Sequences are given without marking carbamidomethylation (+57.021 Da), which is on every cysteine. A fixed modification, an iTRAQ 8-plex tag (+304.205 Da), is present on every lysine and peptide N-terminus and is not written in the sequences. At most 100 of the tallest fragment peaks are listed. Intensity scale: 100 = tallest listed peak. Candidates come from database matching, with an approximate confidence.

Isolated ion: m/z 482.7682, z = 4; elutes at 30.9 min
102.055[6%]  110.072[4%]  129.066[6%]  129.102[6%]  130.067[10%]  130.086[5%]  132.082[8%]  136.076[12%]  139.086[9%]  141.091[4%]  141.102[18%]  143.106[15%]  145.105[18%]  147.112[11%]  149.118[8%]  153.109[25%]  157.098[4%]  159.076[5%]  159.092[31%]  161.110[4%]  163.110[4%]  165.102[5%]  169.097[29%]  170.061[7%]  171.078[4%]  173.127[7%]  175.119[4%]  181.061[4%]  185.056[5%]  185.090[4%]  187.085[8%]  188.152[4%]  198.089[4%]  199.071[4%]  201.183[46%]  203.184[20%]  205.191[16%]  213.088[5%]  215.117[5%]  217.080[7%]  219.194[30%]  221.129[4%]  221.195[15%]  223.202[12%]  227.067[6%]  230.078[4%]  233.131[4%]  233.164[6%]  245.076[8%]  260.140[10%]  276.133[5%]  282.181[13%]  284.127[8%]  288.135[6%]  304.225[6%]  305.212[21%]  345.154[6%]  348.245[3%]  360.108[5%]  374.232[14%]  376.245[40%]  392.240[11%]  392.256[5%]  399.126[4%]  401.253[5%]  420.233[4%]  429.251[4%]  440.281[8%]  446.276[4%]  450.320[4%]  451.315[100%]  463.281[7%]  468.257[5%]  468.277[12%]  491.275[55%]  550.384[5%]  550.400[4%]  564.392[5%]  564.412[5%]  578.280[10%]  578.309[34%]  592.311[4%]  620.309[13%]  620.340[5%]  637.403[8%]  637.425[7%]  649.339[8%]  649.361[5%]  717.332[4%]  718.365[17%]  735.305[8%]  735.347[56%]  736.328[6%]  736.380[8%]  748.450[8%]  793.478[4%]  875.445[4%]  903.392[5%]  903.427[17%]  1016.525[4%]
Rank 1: ADEDPALFQSVK
ID confidence: 99%
Calculated monoisotopic mass: 1927.0512 Da
Explained intensity: 33%
Source protein: Phosphatidylinositol transfer protein beta isoform (PITPNB, A0ABI8AA71)
Protein positions: 156-167
Peaks accounted for: 451.315 (y1) | 735.347 (b4) | 491.275 (b2) | 376.245 (b1) | 305.212 (tag ion) | 903.427 (b6) | 374.232 (y4-H2O^2) | 282.181 (internal PAL) | 620.309 (b3) | 748.450 (y4-NH3) | 637.425 (y3) | 463.281 (a2) | 102.055 (immonium E) | 550.384 (y2) | 717.332 (b4-H2O) | 1016.525 (b7)

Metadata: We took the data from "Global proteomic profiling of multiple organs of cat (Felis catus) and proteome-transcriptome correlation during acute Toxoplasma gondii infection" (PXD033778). Organism: Felis catus. Recorded for this sample: time: 7 days post-infection. Digested with trypsin. Measurements were performed with TripleTOF 5600 as the instrument.